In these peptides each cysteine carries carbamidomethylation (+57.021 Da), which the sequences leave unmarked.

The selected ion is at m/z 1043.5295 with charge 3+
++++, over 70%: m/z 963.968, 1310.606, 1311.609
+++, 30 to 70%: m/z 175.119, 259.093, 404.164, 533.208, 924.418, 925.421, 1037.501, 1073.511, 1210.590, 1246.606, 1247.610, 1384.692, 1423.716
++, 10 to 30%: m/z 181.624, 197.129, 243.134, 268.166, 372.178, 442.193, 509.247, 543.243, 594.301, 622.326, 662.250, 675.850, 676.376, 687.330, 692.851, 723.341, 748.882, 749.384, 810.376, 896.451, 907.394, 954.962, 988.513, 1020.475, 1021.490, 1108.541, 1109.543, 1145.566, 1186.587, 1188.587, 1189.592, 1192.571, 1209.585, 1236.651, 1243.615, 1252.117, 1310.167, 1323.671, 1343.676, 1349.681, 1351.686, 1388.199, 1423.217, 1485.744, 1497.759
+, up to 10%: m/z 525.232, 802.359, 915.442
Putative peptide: QALTSSFASLPVPGTGETPTLGTLDFYMAR [90%]
Modified residues: none; Calculated monoisotopic mass: 3127.5536 Da; Matched intensity: 23%; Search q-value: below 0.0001; Source protein: SWI/SNF-related matrix-associated actin-dependent regulator of chromatin subfamily E member 1-related (A0A8C2QJK8); Residues: 257-286; Organism: Cricetulus griseus; Measured neutral mass: 3127.567 Da
Fragment assignments: {"175.119": "y1", "442.193": "internal-PGTGE", "543.243": "internal-PGTGET", "687.330": "y5", "692.851": "y12++", "802.359": "y6", "915.442": "y7", "954.962": "y18-H2O++", "963.968": "y18++", "988.513": "b10-H2O", "1073.511": "y9", "1186.587": "y10", "1384.692": "y12", "1485.744": "y13", "1497.759": "b16-NH3"}
Probably co-isolated: AALPSHVVTMLDNFPTNLHPMSQLSAAITALNSESNFAR (4+, m/z 1042.28): y5 594.301, b7 676.376, y6 723.341, y7 810.376, y8 924.418, y9 1037.501, y10 1108.541, y11 1209.585

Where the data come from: The sample was obtained from Cricetulus griseus. Cells treated briefly with cycloheximide, pelleted, RIPA lysis with sonication, semi-automated SP3 tryptic digestion; nano-LC C18 (50 cm PepMap) 140 min gradient, Orbitrap Eclipse positive-mode DDA with HCD, Orbitrap MS2. Experimental condition: strain: CHO-K1GS (non-antibody producing); material: cell pellet; medium: CD FortiCHO with 4 mM L-glutamine; treatment: cycloheximide before harvest; dose: 100 µg/ml for 5 min; time: 96 h (exponential phase). The digesting enzyme was trypsin. The mass spectrometer used was Orbitrap Eclipse, with HCD as the fragmentation method.